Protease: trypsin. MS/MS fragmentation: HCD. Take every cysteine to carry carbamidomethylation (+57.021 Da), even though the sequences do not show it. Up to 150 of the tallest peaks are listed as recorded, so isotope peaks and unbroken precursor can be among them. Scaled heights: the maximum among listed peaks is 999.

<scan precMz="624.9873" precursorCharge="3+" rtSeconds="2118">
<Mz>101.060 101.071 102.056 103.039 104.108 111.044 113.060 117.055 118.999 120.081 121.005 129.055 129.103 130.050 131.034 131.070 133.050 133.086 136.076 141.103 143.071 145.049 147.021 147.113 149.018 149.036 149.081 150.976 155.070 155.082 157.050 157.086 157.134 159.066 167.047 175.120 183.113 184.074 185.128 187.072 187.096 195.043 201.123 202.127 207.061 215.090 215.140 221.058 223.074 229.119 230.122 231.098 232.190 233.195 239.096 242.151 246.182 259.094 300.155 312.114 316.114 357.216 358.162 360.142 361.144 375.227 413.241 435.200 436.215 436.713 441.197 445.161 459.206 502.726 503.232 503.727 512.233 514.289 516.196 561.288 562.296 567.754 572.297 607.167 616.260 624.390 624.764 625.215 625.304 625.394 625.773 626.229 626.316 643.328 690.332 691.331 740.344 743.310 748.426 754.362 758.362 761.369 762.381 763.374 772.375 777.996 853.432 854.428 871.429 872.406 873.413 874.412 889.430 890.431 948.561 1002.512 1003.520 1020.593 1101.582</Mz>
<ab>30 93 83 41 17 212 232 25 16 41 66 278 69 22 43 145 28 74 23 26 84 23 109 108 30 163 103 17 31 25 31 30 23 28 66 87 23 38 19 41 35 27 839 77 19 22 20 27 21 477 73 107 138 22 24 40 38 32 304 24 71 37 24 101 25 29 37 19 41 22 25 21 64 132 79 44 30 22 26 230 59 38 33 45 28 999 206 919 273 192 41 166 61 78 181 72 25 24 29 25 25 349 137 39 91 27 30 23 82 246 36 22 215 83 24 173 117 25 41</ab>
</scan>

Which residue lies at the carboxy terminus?
Residue: lysine (K).

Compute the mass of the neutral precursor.
With 1.00728 as the proton mass, (m/z − 1.00728) × 3 = 1871.940 Da.

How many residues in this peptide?
17 residues in total.

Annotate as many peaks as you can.
201.12 [a2] | 229.12 [b2] | 761.37 [y7] | 300.16 [b3] | 872.41 [y8-NH3] | 561.29 [y5] | 889.43 [y8] | 690.33 [y6] | 1002.51 [y9] | 1003.52 [y9 isotope] | 147.11 [y1] | 231.10 [int(TE)] | 360.14 [int(TEE)] | 101.07 [Q immonium] | 772.38 [b7] | 102.06 [E immonium] | 890.43 [y8 isotope] | 643.33 [b6] | 202.13 [a2 isotope] | 230.12 [b2 isotope] | 691.33 [y6 isotope] | 316.11 [int(EGE)] | 129.10 [y1-H2O] | 459.21 [int(TEEV)] | 562.30 [y5 isotope] | 436.22 [y8-H2O++] | 1101.58 [y10] | 187.07 [int(EG)] | 242.15 [int(IQ)] | 246.18 [y2] | 413.24 [b4] | 357.22 [y3-H2O] | 873.41 [y8-NH3 isotope] | 259.09 [int(EE)] | 853.43 [b8-H2O] | 375.23 [y3] | 754.36 [b7-H2O] | 361.14 [int(TEE) isotope] | 358.16 [int(EEV)] | 854.43 [b8-H2O isotope] | 157.13 [int(LA-CO)] | 874.41 [y8-NH3 2nd isotope] | 436.71 [y8-H2O++ isotope] | 514.29 [b5] | 445.16 [int(EGEE)] | 215.14 [int(LT)] | 185.13 [int(LA)]

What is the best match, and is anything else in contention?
{"DLALTEEVIQAEGEEVK": 0.99}

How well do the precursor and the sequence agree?
Theoretical m/z = 624.9861, thus error = +2.0 ppm.

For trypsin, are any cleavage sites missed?
Zero missed sites.

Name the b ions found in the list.
b2, b3, b4, b5, b6 and b7.